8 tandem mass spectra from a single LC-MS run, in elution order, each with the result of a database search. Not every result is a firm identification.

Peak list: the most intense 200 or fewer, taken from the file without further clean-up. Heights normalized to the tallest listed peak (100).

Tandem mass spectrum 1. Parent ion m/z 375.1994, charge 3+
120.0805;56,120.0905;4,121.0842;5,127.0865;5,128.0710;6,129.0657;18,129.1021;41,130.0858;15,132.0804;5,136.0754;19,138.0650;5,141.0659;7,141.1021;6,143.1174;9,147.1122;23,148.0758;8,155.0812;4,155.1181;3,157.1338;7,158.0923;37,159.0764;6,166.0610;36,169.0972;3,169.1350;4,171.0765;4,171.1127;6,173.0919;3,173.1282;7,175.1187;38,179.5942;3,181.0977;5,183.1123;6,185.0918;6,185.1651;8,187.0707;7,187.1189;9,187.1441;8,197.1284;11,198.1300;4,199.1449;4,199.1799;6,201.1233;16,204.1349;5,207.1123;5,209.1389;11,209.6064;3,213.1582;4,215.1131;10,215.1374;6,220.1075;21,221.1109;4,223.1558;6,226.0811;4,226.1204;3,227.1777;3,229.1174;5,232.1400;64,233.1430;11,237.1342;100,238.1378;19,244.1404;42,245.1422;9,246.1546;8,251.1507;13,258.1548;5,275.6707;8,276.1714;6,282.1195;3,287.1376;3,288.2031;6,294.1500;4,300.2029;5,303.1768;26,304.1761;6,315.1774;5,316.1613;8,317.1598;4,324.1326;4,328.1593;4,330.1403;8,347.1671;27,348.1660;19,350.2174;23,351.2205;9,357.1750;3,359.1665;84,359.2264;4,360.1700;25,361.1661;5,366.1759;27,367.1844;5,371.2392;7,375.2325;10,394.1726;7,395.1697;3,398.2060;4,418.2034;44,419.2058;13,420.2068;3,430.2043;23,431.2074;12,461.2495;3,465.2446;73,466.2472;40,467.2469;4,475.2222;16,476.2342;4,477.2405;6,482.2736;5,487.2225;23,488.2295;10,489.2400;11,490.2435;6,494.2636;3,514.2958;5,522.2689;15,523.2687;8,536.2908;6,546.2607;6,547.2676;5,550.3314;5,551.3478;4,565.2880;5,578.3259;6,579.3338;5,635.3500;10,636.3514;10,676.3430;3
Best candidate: VHIDIGADGRA
Match confidence: almost certain, 99%
Lower-ranked matches: none
Peak identities: 246.15: y2; 303.18: y3; 418.20: y4; 209.61: y4^2; 489.24: y5; 546.26: y6; 237.13: b2; 350.22: b3; 465.24: b4; 578.33: b5; 635.35: b6; 209.14: a2; 550.33: a5; 357.18: int. DIGA; 366.18: int. HID; 238.14: b2+i; 351.22: b3+i; 419.21: y4+i; 420.21: y4+2i; 466.25: b4+i; 467.25: b4+2i; 490.24: y5+i; 547.27: y6+i

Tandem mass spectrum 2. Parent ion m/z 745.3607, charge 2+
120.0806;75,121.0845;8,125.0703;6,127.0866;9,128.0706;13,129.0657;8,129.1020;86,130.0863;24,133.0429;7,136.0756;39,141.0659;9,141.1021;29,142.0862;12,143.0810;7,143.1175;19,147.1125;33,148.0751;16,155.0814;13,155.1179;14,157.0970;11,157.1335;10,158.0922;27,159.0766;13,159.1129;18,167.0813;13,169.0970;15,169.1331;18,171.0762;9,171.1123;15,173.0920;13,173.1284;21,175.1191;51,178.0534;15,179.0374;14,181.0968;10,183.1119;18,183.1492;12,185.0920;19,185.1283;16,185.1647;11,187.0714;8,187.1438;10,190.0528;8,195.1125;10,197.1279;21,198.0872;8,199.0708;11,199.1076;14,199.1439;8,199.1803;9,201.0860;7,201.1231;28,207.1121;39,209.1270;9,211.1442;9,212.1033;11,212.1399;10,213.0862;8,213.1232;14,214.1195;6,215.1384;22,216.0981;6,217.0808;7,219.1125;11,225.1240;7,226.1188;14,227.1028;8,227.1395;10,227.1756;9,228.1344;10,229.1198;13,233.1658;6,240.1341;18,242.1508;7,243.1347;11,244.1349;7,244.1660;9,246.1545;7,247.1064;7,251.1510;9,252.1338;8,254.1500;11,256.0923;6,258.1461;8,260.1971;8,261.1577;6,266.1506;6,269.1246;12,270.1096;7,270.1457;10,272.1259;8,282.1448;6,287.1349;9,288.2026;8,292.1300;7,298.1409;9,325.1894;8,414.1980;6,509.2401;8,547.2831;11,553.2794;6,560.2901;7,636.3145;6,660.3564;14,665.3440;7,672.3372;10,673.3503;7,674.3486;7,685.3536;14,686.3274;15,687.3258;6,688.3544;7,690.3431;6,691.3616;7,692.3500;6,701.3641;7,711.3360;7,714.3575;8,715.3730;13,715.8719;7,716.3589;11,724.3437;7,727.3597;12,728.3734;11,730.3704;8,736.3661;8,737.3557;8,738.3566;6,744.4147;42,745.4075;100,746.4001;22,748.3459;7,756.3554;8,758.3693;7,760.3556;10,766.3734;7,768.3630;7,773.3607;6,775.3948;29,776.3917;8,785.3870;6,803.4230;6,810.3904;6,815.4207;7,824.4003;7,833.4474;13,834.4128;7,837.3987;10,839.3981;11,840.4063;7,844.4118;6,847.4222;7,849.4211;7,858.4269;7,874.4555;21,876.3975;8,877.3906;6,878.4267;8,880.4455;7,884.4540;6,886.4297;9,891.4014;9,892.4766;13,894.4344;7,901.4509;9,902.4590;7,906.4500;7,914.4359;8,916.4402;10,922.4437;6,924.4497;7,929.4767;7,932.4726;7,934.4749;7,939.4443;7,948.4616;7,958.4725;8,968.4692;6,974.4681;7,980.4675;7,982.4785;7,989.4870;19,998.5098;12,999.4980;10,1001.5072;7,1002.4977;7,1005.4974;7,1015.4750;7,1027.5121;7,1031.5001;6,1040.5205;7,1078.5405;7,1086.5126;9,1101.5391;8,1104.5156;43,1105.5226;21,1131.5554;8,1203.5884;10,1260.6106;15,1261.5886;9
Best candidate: AGTGVDN(deam)VDLEAATR
Match confidence: almost certain, 99%
Lower-ranked matches: none
Peak identities: 175.12: y1; 547.28: y5; 775.39: y7; 874.46: y8; 989.49: y9; 1104.52: y10; 1203.59: y11; 1260.61: y12; 129.07: b2; 287.13: b4; 158.09: y1-NH3; 758.37: y7-NH3; 1086.51: y10-H2O; 212.10: b3-H2O; 269.12: b4-H2O; 776.39: y7+i; 1105.52: y10+i

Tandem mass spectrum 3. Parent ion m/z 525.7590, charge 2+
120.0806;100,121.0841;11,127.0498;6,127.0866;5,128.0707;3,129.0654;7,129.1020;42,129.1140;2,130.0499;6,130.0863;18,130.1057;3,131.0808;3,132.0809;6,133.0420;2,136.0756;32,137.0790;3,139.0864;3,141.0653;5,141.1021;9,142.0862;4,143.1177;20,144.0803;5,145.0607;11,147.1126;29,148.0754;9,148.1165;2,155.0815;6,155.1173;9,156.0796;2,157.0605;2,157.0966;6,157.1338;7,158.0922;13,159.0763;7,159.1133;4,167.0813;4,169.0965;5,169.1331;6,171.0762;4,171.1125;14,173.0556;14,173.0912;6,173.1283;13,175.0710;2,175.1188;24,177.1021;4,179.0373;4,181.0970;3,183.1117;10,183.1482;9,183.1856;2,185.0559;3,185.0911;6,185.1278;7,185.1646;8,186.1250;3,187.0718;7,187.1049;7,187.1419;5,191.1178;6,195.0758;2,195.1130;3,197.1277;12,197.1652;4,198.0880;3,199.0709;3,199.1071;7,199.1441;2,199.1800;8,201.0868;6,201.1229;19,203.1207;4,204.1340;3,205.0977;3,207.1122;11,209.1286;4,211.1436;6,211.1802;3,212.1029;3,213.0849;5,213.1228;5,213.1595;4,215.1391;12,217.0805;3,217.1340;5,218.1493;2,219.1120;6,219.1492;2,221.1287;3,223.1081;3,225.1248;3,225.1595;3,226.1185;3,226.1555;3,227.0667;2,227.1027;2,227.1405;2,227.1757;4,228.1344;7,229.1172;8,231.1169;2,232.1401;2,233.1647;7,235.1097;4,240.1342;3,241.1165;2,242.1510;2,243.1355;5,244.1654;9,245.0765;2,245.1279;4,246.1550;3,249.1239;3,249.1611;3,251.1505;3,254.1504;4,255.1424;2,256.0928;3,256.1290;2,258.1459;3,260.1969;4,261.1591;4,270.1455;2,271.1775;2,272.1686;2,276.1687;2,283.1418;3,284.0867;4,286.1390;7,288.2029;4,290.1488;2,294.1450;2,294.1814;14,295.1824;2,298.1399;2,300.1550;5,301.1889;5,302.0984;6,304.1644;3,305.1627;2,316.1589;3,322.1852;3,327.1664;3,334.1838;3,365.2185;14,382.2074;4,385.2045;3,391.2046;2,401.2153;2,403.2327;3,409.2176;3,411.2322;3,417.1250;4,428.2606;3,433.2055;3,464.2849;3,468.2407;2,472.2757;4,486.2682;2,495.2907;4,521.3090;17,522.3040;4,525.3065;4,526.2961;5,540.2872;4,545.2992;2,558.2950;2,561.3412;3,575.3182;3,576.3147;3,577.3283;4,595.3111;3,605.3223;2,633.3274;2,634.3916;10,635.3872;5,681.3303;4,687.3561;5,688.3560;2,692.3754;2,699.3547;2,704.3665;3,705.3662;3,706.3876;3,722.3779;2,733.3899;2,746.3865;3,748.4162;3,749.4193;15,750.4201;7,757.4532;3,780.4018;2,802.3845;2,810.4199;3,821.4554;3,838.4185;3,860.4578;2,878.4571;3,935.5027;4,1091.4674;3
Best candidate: N(deam)GQ(deam)DLGVAFK
Match confidence: almost certain, 98%
Lower-ranked matches: none
Peak identities: 147.11: y1; 294.18: y2; 365.22: y3; 464.28: y4; 521.31: y5; 261.16: y5^2; 634.39: y6; 749.42: y7; 878.46: y8; 468.24: y9^2; 173.06: b2; 302.10: b3; 417.13: b4; 129.10: y1-H2O; 130.09: y1-NH3; 276.17: y2-H2O; 860.46: y8-H2O; 284.09: b3-H2O; 145.06: a2; 228.13: int. GVA; 286.14: int. DLG; 120.08: imm. F; 121.08: imm. F+i; 148.12: y1+i; 295.18: y2+i; 750.42: y7+i

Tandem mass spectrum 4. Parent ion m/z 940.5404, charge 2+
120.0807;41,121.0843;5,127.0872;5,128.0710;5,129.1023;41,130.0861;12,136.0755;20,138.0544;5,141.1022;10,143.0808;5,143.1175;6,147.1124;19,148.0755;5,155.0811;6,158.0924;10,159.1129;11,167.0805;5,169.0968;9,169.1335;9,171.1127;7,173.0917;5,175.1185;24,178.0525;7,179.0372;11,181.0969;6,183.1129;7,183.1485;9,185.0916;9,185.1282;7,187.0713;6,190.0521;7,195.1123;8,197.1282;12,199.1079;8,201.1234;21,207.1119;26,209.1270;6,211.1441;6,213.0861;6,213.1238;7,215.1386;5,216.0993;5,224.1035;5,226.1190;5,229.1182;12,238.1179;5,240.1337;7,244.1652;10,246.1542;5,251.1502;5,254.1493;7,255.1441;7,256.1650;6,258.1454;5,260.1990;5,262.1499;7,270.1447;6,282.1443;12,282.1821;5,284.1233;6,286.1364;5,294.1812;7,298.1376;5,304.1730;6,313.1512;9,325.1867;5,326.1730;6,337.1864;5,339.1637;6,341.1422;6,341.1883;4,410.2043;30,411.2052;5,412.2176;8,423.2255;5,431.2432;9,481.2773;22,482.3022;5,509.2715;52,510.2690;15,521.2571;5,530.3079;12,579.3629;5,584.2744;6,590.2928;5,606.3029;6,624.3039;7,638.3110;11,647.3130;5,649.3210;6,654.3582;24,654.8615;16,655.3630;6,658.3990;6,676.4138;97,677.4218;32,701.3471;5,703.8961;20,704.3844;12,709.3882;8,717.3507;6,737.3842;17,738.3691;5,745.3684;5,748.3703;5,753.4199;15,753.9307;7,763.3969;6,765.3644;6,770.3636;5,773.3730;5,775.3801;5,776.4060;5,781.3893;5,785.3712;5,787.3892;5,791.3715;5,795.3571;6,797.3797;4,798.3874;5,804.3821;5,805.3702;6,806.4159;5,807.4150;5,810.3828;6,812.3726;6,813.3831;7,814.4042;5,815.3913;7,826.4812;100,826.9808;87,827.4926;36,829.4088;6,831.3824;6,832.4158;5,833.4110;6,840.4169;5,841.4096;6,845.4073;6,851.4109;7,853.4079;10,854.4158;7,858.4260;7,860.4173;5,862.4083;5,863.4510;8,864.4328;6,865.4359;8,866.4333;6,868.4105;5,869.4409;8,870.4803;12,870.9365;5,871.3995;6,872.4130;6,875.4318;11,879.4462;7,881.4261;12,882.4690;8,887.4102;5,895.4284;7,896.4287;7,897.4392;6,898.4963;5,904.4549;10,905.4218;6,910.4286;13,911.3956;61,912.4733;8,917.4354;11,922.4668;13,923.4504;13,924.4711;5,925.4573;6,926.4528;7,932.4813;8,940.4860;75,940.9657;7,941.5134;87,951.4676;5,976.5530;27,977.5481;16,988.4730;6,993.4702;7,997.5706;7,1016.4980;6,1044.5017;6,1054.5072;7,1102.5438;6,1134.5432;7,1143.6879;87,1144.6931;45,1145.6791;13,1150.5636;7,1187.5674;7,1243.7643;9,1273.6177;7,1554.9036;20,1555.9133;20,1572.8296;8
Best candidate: N(deam)LPPSGAVPVTGIPPHVVK
Match confidence: more likely than not, 80%
Lower-ranked matches: none
Peak identities: 147.11: y1; 482.30: y4; 579.36: y5; 676.41: y6; 1143.69: y11; 1554.90: y16; 826.48: y17^2; 229.12: b2; 326.17: b3; 423.23: b4; 638.31: b7; 737.38: b8; 129.10: y1-H2O; 130.09: y1-NH3; 201.12: a2; 709.39: a8; 216.10: int. SGA; 240.13: int. VTG-H2O; 258.15: int. VTG; 282.14: int. PPS; 313.15: int. PSGA; 325.19: int. GAVP; 339.16: int. PPSG; 410.20: int. PPSGA; 412.22: int. PSGAV; 431.24: int. PPHV; 509.27: int. PPSGAV; 530.31: int. PPHVV; 411.21: int. PPSGA+i; 677.42: y6+i; 826.98: y17^2+i; 1144.69: y11+i; 1555.91: y16+i

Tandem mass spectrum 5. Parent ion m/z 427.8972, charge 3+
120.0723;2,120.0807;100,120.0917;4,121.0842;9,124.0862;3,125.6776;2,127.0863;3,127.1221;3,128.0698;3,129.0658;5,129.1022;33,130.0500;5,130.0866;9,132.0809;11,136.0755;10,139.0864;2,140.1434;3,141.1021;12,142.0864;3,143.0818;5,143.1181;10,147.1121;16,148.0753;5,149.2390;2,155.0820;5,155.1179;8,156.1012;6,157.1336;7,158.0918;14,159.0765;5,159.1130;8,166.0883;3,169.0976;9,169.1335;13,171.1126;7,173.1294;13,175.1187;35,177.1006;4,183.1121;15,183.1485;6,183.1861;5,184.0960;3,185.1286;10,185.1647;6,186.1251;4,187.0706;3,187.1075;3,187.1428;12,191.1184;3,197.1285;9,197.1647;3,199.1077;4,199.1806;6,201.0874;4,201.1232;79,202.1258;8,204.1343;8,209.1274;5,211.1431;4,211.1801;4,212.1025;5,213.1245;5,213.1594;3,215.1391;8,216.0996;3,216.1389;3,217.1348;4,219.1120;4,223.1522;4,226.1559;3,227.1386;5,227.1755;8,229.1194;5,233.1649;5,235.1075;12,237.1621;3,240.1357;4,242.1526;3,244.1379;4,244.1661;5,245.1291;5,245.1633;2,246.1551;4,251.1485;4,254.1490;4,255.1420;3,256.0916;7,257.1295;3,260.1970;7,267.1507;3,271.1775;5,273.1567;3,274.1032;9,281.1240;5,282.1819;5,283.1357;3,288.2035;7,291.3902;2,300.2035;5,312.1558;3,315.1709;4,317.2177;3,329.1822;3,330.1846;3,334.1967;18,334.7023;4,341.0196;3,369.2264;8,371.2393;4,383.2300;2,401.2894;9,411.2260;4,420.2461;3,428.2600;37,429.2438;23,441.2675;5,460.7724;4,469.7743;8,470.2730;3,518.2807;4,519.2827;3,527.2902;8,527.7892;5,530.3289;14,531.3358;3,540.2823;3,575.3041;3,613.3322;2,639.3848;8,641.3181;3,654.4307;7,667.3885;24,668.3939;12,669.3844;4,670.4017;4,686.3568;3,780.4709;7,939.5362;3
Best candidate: N(deam)LN(deam)GTLHELLR
Match confidence: highly likely, 95%
Lower-ranked matches: none
Peak identities: 175.12: y1; 288.20: y2; 401.29: y3; 530.33: y4; 667.39: y5; 334.20: y5^2; 780.47: y6; 441.27: y7^2; 469.77: y8^2; 527.29: y9^2; 229.12: b2; 158.09: y1-NH3; 271.18: y2-NH3; 460.77: y8-H2O^2; 518.28: y9-H2O^2; 201.12: a2; 256.09: int. N(deam)GT-H2O; 274.10: int. N(deam)GT; 202.13: a2+i; 470.27: y8^2+i; 527.79: y9^2+i; 531.34: y4+i; 668.39: y5+i

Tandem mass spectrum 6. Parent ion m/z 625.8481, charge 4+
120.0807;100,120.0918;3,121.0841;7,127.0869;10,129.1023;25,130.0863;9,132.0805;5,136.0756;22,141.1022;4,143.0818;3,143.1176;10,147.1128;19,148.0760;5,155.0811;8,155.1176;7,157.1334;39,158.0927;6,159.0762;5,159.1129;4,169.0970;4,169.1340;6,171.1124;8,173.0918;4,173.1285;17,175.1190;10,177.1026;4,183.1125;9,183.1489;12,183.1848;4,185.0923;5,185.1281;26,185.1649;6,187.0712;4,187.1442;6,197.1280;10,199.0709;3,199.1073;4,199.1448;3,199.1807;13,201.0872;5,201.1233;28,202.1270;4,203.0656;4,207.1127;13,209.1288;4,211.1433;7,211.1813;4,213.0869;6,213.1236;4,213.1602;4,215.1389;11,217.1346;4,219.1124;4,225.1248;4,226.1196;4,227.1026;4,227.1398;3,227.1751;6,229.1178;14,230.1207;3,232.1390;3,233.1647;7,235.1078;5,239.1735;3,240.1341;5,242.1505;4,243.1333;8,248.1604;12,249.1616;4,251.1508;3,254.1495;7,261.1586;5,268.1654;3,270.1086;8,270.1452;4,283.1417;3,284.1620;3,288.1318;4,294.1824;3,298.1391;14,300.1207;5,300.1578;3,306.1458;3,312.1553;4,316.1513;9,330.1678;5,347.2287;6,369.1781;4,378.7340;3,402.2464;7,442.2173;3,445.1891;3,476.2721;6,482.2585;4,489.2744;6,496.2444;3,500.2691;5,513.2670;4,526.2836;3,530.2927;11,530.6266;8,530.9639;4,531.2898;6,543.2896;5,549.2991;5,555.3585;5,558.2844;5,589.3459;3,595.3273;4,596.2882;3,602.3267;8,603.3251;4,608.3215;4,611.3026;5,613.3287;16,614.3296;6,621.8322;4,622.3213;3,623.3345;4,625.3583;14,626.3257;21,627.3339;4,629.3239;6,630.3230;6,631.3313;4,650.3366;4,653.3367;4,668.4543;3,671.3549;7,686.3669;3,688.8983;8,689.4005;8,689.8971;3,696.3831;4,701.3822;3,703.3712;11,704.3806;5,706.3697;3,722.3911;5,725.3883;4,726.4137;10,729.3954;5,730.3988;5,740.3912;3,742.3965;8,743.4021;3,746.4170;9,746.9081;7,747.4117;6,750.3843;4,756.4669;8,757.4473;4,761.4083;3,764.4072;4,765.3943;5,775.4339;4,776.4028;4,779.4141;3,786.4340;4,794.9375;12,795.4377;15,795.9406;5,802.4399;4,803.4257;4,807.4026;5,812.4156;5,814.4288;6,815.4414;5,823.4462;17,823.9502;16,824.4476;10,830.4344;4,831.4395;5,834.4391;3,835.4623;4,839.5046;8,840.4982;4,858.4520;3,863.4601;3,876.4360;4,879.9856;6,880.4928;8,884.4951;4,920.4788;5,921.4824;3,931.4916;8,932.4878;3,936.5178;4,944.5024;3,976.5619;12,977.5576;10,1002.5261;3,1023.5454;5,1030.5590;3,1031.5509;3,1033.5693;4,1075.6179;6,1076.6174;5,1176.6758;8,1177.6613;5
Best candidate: ALLDSLQ(deam)LGPDSLTVHLIHEVTK
Match confidence: more likely than not, 80%
Lower-ranked matches: ALLDSLQLGPDSLTVHLIHEVTK with an M+1 precursor - less likely, 15%
Either deamidation, or the instrument picked a heavier isotope.
Peak identities (first sequence): 147.11: y1; 248.16: y2; 347.23: y3; 476.27: y4; 613.33: y5; 726.41: y6; 839.50: y7; 976.56: y8; 1075.62: y9; 1176.68: y10; 688.90: y12^2; 746.42: y13^2; 794.94: y14^2; 530.29: y14^3; 823.45: y15^2; 549.30: y15^3; 879.99: y16^2; 944.50: y17^2; 185.13: b2; 500.27: b5; 742.40: b7; 831.44: b16^2; 129.10: y1-H2O; 130.09: y1-NH3; 595.33: y5-H2O; 786.43: y14-NH3^2; 482.26: b5-H2O; 157.13: a2; 268.17: int. LGP; 270.11: int. GPD; 298.14: int. LDS-H2O; 300.12: int. PDS; 300.16: int. Q(deam)LG; 312.16: int. SLQ(deam)-H2O; 316.15: int. LDS; 330.17: int. SLQ(deam); 445.19: int. DSLQ(deam); 249.16: y2+i; 530.63: y14^3+i; 530.96: y14^3+2i; 614.33: y5+i; 689.40: y12^2+i; 689.90: y12^2+2i; 743.40: b7+i; 795.44: y14^2+i; 795.94: y14^2+2i; 823.95: y15^2+i; 824.45: y15^2+2i; 880.49: y16^2+i; 977.56: y8+i; 1076.62: y9+i

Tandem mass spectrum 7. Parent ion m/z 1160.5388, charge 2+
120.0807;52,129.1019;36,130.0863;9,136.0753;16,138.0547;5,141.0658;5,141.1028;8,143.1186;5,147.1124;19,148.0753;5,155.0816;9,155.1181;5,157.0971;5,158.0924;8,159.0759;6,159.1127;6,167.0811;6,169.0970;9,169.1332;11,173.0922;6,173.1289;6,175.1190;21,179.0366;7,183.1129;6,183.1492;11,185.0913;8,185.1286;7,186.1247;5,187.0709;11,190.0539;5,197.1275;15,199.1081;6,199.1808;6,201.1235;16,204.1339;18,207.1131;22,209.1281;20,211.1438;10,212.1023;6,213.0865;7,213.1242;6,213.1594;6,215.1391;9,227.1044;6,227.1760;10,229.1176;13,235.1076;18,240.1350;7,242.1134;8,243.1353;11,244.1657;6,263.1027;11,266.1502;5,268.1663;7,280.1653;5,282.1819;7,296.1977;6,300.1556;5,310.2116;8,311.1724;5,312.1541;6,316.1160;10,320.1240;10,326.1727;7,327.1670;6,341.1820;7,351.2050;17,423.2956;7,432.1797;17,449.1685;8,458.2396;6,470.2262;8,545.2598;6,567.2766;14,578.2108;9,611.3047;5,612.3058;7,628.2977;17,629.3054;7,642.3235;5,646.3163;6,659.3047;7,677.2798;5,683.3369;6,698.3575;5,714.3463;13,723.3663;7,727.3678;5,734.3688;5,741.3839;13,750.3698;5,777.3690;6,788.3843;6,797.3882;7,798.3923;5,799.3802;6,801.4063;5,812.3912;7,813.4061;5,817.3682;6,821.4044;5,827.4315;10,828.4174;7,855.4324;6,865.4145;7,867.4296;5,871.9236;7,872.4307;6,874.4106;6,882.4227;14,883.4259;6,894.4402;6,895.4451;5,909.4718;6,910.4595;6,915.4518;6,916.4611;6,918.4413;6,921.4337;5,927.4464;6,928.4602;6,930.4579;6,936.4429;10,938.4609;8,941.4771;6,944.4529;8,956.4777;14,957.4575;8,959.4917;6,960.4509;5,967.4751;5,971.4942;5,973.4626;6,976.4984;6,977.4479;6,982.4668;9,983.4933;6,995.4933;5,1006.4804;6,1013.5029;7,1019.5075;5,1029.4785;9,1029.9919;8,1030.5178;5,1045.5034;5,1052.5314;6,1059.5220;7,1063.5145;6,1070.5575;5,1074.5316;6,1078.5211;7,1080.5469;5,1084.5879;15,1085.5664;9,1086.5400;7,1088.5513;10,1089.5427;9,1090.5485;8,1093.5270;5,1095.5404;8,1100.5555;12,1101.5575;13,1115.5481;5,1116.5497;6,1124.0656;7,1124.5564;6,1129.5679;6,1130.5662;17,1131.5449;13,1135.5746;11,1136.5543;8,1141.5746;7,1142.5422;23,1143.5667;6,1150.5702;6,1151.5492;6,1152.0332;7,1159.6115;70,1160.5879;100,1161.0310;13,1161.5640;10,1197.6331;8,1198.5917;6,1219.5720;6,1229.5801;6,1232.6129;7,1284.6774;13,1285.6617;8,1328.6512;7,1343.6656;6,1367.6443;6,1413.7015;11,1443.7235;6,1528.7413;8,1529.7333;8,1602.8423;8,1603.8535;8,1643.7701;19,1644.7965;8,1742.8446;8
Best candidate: N(deam)FGEEVDDESLKELFSQ(deam)FGK
Match confidence: almost certain, 98%
Lower-ranked matches: none
Peak identities: 147.11: y1; 204.13: y2; 351.21: y3; 567.28: y5; 714.35: y6; 827.43: y7; 956.48: y8; 1084.59: y9; 1197.63: y10; 1284.68: y11; 1413.70: y12; 1528.74: y13; 1643.77: y14; 1742.84: y15; 871.92: y15^2; 936.44: y16^2; 1029.48: y18^2; 263.10: b2; 320.12: b3; 449.17: b4; 578.21: b5; 677.28: b6; 129.10: y1-H2O; 130.09: y1-NH3; 186.12: y2-H2O; 938.46: y8-H2O; 698.36: y12-H2O^2; 927.45: y16-H2O^2; 235.11: a2; 1152.03: precursor-NH3^2; 316.12: int. GEE; 120.08: imm. F; 872.43: y15^2+i; 1529.73: y13+i

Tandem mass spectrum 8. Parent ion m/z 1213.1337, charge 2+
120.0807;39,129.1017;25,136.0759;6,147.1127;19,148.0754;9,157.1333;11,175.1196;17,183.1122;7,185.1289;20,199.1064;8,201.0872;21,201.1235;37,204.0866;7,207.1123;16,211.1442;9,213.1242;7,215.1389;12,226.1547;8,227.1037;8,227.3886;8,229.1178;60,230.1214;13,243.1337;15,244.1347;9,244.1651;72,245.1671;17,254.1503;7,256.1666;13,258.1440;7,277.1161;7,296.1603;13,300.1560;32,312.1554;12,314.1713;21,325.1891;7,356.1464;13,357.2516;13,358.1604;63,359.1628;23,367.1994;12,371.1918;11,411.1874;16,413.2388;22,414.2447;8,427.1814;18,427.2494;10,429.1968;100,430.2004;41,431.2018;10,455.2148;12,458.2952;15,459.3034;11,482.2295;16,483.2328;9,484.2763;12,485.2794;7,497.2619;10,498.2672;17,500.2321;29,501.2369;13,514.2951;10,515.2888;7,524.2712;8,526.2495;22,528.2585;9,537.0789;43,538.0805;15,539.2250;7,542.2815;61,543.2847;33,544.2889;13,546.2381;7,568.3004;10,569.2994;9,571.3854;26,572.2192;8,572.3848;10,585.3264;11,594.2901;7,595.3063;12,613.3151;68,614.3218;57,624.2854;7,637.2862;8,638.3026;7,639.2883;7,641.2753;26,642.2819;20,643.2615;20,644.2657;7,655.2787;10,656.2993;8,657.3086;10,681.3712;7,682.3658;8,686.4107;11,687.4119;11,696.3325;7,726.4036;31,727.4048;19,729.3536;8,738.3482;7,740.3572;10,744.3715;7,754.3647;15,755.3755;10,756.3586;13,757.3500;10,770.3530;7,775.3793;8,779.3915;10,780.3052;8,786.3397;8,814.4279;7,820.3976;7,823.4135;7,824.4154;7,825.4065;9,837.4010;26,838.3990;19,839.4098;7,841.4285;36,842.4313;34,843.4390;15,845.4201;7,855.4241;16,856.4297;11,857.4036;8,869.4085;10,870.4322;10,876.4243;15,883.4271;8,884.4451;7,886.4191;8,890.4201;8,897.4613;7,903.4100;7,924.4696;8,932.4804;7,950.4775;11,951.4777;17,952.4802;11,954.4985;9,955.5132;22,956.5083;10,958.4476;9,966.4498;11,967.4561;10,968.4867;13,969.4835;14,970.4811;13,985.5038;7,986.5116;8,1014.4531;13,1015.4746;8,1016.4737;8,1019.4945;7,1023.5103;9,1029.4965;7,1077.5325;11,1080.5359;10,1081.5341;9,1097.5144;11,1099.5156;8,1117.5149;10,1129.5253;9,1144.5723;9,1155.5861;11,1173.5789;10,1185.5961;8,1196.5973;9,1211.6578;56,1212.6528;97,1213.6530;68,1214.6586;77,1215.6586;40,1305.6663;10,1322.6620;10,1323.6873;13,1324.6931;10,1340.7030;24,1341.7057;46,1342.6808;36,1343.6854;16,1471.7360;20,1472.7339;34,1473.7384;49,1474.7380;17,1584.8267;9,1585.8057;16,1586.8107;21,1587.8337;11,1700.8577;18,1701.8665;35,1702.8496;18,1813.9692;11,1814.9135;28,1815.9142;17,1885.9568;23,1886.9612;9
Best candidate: N(deam)LEALALDLMEPEQ(deam)AVDLTLPK
Match confidence: almost certain, 99%
Lower-ranked matches: none
Peak identities: 147.11: y1; 244.17: y2; 357.25: y3; 458.30: y4; 571.39: y5; 686.41: y6; 1340.70: y12; 1471.74: y13; 1584.83: y14; 229.12: b2; 358.16: b3; 429.20: b4; 542.28: b5; 613.32: b6; 726.40: b7; 841.43: b8; 129.10: y1-H2O; 226.15: y2-H2O; 411.19: b4-H2O; 524.27: b5-H2O; 595.31: b6-H2O; 823.41: b8-H2O; 1196.60: b11-H2O; 201.12: a2; 585.33: a6; 256.17: int. ALA; 296.16: int. LEA-H2O; 300.16: int. ALD; 314.17: int. LEA; 356.15: int. EPE; 413.24: int. LALD; 427.18: int. PEQ(deam)A; 526.25: int. PEQ(deam)AV; 641.28: int. PEQ(deam)AVD; 230.12: b2+i; 245.17: y2+i; 359.16: b3+i; 414.24: int. LALD+i; 430.20: b4+i; 431.20: b4+2i; 543.28: b5+i; 544.29: b5+2i; 572.38: y5+i; 642.28: int. PEQ(deam)AVD+i; 727.40: b7+i; 824.42: b8-H2O+i; 842.43: b8+i; 843.44: b8+2i; 1472.73: y13+i; 1473.74: y13+2i; 1474.74: y13+3i

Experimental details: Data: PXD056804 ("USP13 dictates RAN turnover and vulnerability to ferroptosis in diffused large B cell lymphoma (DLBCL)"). Species sampled: Homo sapiens. Sample details: strain: HEK293T; material: cells; genotype: USP13 overexpression; medium: DMEM with 10% fetal bovine serum; time: 48 h after transfection. Peptides were produced with trypsin as the protease. The fragmentation method was HCD, and the measurements were made on Q Exactive.